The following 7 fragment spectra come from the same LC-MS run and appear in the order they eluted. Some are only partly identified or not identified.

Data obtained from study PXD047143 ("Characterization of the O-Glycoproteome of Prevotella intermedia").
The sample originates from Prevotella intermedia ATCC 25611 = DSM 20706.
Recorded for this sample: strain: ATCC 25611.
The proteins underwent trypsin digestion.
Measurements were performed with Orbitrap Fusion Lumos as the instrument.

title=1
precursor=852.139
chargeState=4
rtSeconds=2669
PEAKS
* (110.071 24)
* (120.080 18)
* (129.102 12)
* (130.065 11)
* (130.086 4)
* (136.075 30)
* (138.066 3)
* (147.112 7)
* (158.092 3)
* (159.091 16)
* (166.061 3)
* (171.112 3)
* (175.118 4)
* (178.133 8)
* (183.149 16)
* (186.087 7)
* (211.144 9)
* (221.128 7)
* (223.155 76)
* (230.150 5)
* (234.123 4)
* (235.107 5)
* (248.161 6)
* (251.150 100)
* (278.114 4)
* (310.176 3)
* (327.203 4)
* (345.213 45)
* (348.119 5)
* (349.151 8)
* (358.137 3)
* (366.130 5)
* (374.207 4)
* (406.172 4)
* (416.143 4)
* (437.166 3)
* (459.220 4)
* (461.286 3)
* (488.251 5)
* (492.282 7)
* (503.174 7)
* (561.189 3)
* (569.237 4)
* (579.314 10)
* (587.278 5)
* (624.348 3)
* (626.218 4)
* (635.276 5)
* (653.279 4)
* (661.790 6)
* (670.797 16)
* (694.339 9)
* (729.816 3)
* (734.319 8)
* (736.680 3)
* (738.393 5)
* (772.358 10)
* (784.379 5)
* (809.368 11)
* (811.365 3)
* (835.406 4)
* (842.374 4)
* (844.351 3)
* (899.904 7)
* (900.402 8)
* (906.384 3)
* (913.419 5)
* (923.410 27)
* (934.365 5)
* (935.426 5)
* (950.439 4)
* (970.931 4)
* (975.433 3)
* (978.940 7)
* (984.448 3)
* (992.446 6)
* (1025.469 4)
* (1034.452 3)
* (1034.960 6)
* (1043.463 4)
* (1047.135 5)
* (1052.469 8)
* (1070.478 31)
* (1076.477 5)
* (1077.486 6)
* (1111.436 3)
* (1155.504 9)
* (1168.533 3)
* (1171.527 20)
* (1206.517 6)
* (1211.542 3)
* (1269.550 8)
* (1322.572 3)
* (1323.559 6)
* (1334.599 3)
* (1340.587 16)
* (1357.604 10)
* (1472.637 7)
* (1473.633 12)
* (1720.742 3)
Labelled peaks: y1 +K = 147.112, y2 +T = 248.161, y3 +P = 345.213, y4 +F = 492.282, y26 3+ = 1052.469, b2 +HL = 251.150, b4 +PI = 461.286, b5 +Y = 624.348, b6 +N = 738.393, b12 = 1472.637, y1-H2O = 129.102, y1-NH3 = 130.086, y2-H2O = 230.150, y3-H2O = 327.203, b11-NH3 = 1340.587, b11-NH3 2+ = 670.797, a2 = 223.155, int(LP-CO) = 183.149, int(LP) = 211.144, int(YN) = 278.114, int(PIY) = 374.207, int(NDKT) = 459.220, int(PIYN) = 488.251, H immonium = 110.071, F immonium = 120.080, Y immonium = 136.075, W immonium = 159.091, b12 13C = 1473.633
Top candidate: HLPIYNM(ox)DKDNDKTTFD(me)WTFNDDGFPTK
Certainty: 10%
Could also be: HLPIYNM(ox)DKDNDKTTFDWTFND(me)DGFPTK [10%]; HLPIYNM(ox)DKDNDKTTFDWTFNDD(me)GFPTK [10%]; something unlisted [70%]

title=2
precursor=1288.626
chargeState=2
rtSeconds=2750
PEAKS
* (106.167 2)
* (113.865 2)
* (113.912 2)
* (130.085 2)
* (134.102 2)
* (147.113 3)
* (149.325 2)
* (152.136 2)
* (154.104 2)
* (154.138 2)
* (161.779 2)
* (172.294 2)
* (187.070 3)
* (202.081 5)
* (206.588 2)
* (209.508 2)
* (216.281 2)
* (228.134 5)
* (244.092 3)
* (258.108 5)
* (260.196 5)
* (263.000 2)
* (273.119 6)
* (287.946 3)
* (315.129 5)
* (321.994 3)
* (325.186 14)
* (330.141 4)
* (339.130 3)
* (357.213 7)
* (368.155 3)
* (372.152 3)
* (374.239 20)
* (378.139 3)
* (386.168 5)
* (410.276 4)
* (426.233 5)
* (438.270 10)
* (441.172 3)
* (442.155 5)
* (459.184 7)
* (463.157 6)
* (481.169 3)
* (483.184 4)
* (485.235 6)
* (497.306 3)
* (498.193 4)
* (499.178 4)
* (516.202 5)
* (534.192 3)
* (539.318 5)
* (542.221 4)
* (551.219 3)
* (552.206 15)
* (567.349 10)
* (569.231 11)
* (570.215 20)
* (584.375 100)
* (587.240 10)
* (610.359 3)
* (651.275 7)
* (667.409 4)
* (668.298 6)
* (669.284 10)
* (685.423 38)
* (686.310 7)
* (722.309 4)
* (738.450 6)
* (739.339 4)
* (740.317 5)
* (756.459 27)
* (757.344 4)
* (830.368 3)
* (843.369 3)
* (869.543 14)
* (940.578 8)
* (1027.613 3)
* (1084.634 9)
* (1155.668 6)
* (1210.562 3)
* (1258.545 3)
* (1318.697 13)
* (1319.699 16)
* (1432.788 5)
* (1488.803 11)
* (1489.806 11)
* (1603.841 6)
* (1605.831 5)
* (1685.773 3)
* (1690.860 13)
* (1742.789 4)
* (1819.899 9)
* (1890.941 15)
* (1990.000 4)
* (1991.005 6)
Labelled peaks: y1 +K = 147.113, y2 +L = 260.196, y3 +N = 374.239, y5 +PI = 584.375, y6 +T = 685.423, y7 +A = 756.459, y8 +L = 869.543, y9 +A = 940.578, y10 +S = 1027.613, y11 +G = 1084.634, y12 +A = 1155.668, y13 +M(diox) = 1318.697, y15 +GI = 1488.803, y16 +D = 1603.841, y17 +S = 1690.860, y18 +E = 1819.899, y19 +A = 1890.941, y20 +V = 1990.000, b2 +SN = 202.081, b3 +A = 273.119, b4 +G = 330.141, b5 +E = 459.184, b6 +G = 516.202, b7 +A = 587.240, b8 +V = 686.310, b9 +A = 757.344, b14 = 1258.545, y1-NH3 = 130.085, y3-NH3 = 357.213, y5-NH3 = 567.349, y6-H2O = 667.409, y7-H2O = 738.450, b5-H2O = 441.172, b5-NH3 = 442.155, b6-H2O = 498.193, b6-NH3 = 499.178, b7-H2O = 569.231, b7-NH3 = 570.215, b8-H2O = 668.298, b8-NH3 = 669.284, b9-H2O = 739.339, b9-NH3 = 740.317, int(GE) = 187.070, int(IN) = 228.134, int(GEG) = 244.092, int(AGE) = 258.108, int(AGEG) = 315.129, int(PIN) = 325.186, int(NAGE) = 372.152, int(TPIN) = 426.233, int(PINL) = 438.270, y13 13C = 1319.699, y15 13C = 1489.806, y20 13C = 1991.005
Top candidate: SNAGEGAVAESDGIM(diox)AGSALATPINLK
Certainty: 90%

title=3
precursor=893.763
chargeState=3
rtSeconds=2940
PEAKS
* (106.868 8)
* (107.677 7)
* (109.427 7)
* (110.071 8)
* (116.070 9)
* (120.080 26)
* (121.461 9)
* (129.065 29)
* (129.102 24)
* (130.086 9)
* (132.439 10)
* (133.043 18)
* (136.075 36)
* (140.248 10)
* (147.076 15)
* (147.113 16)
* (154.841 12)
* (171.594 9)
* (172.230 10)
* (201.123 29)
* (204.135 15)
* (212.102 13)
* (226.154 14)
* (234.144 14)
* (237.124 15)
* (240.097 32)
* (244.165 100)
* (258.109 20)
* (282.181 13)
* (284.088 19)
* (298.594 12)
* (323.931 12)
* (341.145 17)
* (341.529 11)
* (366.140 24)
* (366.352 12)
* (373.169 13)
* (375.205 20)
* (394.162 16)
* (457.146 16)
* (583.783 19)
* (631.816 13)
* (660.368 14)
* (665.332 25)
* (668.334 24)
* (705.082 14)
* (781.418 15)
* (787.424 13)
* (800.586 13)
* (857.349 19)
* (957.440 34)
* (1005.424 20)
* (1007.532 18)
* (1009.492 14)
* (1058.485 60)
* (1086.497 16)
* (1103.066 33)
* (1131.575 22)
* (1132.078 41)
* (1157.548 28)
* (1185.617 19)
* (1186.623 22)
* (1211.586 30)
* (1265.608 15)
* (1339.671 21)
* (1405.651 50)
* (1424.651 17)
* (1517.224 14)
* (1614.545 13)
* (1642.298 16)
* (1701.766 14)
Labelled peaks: y1 +K = 147.113, y2 +P = 244.165, y3 +M = 375.205, y5 +E(me)F = 665.332, y7 +YE = 957.440, y8 +T = 1058.485, y9 +V = 1157.548, y19 2+ = 1103.066, y20 2+ +G = 1131.575, y21 2+ +C(cam) = 1211.586, b2 +EQ = 258.109, b9 = 1009.492, y1-H2O = 129.102, y1-NH3 = 130.086, y2-H2O = 226.154, b2-H2O = 240.097, b4-H2O = 457.146, b13-H2O = 1405.651, int(VT) = 201.123, int(PAL) = 282.181, int(TYE) = 394.162, F immonium = 120.080, C(cam) immonium = 133.043, Y immonium = 136.075, y20 2+ 13C = 1132.078
Top candidate: EQC(cam)GPALRPIEGDVVTYEE(me)FMPK
Certainty: 85%
Could also be: something unlisted [15%]

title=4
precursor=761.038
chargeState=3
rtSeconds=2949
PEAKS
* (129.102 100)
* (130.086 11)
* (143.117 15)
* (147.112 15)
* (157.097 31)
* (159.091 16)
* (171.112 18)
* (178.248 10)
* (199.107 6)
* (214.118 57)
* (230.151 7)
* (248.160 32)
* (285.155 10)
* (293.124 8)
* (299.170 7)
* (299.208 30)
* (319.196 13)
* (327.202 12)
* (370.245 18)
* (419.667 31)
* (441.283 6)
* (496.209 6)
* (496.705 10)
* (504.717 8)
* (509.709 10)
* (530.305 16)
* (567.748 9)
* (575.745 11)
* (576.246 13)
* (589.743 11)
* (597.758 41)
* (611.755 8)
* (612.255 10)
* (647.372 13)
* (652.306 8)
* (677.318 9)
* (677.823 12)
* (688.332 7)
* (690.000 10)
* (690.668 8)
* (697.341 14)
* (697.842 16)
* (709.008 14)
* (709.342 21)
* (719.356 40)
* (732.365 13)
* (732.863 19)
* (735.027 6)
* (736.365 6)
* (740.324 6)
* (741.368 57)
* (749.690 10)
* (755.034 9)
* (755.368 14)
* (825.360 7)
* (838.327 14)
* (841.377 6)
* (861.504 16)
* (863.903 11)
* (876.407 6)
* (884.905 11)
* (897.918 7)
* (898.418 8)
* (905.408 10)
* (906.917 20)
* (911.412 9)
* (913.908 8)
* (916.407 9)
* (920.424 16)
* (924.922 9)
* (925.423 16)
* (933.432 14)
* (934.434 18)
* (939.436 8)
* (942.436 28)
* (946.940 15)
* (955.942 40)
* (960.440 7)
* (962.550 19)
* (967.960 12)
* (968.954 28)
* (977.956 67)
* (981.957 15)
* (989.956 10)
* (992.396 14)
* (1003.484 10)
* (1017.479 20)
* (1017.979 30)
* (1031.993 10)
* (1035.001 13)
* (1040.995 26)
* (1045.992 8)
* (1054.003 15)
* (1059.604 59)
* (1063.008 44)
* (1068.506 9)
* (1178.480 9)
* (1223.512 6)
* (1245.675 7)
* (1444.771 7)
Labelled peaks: y1 +K = 147.112, y2 +T = 248.160, y3 +A = 319.196, y6 +NTL = 647.372, y8 +TL = 861.504, y9 +T = 962.550, y10 +P = 1059.604, y10 2+ = 530.305, y11 +W = 1245.675, y16 2+ = 906.917, y17 2+ +A = 942.436, y18 2+ +A = 977.956, y19 3+ +L = 690.000, y20 2+ +G = 1063.008, y20 3+ = 709.008, b2 +GV = 157.097, b3 +G = 214.118, b4 +L = 327.202, b9 = 838.327, y1-NH3 = 130.086, y2-H2O = 230.151, y16-H2O 2+ = 897.918, y17-H2O 2+ = 933.432, y18-H2O 2+ = 968.954, y20-H2O 2+ = 1054.003, a2 = 129.102, a4 = 299.208, precursor-H2O 3+ = 755.034, precursor-NH3 3+ = 755.368, int(GL-CO) = 143.117, int(GL) = 171.112, int(PT) = 199.107, W immonium = 159.091, y20 3+ 13C = 709.342, y16-H2O 2+ 13C = 898.418
Top candidate: GVGLAASEDPTWPTTLNTLATK and a calcium ion in place of two protons (+37.947 Da), position not fixed by the fragments
Certainty: 90%

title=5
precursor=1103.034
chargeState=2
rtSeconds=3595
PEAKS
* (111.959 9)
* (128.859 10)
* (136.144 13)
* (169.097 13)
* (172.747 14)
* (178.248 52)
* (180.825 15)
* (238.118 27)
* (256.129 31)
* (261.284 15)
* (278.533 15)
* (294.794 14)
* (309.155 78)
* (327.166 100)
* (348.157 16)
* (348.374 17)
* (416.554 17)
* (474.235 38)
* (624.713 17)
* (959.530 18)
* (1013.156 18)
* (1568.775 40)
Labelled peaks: y9 = 959.530, y14 = 1568.775, b2 +(+26)-AA = 169.097, b3 +S = 256.129, b4 +A = 327.166, b5 +F = 474.235, b3-H2O = 238.118, b4-H2O = 309.155, int(YPS) = 348.157
Top candidate: (+26)-AASAFYPSYFDANAWVSAIK
Certainty: 40%
Could also be: something unlisted [60%]

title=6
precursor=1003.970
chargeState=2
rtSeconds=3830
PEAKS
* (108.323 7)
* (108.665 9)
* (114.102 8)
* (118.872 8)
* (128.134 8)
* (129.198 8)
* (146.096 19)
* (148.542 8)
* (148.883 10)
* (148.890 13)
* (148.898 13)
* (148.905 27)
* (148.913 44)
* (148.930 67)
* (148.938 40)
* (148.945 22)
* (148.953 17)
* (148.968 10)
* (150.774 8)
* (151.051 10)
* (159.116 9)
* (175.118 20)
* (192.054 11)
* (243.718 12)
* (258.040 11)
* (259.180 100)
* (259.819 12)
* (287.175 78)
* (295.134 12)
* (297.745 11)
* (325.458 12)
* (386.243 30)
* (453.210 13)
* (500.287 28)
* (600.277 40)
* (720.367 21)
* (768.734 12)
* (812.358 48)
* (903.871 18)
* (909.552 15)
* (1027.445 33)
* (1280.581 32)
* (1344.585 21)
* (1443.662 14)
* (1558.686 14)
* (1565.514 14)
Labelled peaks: y1 +R = 175.118, y3 +YD = 453.210, y4 +F = 600.277, y6 +PD = 812.358, y8 +SQ = 1027.445, y11 +GM(ox)L = 1344.585, b2 +(+26)-LF = 287.175, b3 +V = 386.243, b4 +N = 500.287, b6 +YG = 720.367, y11-CH4SO = 1280.581, a2 = 259.180
Top candidate: (+26)-LFVNYGM(ox)LSQPDFYDR
Certainty: 90%

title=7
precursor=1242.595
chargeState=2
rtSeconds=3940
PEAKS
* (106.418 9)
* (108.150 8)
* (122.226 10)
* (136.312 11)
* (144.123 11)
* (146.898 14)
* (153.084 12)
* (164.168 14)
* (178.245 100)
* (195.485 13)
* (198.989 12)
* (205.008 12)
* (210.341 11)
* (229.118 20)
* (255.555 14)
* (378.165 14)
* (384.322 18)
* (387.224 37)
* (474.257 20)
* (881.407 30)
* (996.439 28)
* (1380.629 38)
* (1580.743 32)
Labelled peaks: y3 +PE(me)K = 387.224, y4 +S = 474.257, y7 +MFE = 881.407, y8 +D = 996.439, y12 = 1380.629, y14 +SI = 1580.743, b2 +VE = 229.118, int(TEF) = 378.165
Top candidate: VEANTEFISIAEAIDMFESPE(me)K
Certainty: 40%
Could also be: something unlisted [60%]